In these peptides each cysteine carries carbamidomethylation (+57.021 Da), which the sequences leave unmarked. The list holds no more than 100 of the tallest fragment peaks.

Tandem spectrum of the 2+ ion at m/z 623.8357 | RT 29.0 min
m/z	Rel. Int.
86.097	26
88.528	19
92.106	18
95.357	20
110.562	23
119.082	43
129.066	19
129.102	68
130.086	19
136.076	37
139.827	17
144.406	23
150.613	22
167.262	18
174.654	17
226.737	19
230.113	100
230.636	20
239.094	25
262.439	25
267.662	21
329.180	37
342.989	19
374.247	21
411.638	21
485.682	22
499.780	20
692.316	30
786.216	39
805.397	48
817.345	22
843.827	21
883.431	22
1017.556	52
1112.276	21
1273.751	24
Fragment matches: {"230.113": "b2+", "129.102": "y1-H2O+", "1017.556": "y9+", "805.397": "y7+", "329.180": "b3+", "692.316": "y6+", "86.097": "Imm-L/I", "130.086": "y1-NH3+"}
Ranked matches:
1. TQVILSQSQDK (good)
Modified residues: none
Formula: C52H91N15O20
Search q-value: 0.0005
Protein's organism: Sparus aurata
Observed mass: 1245.657 Da
Order not fixed by the main ion series: T1-Q2, S6-K11

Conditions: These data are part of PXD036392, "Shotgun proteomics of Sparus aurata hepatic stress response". Origin (species): Sparus aurata. Sample conditions: material: liver; trial: net handling; time: 45 days. Digestion protease: trypsin. Instrument: Q Exactive.